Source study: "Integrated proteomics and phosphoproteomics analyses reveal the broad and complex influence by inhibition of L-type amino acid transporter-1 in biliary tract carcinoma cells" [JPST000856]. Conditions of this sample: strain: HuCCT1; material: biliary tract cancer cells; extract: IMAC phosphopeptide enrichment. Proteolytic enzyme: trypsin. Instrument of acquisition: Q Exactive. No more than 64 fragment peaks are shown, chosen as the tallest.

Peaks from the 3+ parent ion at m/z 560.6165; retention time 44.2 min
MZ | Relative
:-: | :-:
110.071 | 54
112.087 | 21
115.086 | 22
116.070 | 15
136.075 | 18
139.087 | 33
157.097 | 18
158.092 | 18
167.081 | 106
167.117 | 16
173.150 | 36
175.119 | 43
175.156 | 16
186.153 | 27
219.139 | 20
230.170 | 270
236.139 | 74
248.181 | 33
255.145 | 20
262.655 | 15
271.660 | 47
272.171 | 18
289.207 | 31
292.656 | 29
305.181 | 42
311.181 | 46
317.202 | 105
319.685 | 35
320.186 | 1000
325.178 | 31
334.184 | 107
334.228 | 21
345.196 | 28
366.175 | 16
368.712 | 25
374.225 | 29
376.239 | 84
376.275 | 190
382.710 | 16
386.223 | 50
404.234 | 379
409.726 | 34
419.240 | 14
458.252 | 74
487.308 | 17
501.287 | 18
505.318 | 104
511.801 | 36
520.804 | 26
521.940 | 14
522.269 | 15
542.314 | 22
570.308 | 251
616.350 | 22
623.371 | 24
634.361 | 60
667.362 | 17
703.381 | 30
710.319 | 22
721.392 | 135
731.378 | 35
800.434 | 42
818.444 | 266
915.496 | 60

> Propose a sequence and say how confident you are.
  (tmt)-SSPS(ph)PPPSEEK(tmt)	99%

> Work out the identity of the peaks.
230.170 = intact tag, 289.207 = a1, 317.202 = b1, 376.239 = a2, 376.275 = y1, 386.223 = b2-H2O, 404.234 = b2, 409.726 = y5^2, 458.252 = y6^2, 487.308 = y2-H2O, 501.287 = b3, 505.318 = y2, 570.308 = b4-H3PO4, 616.350 = y3-H2O, 634.361 = y3, 667.362 = b5-H3PO4, 703.381 = y4-H2O, 721.392 = y4, 800.434 = y5-H2O, 818.444 = y5, 915.496 = y6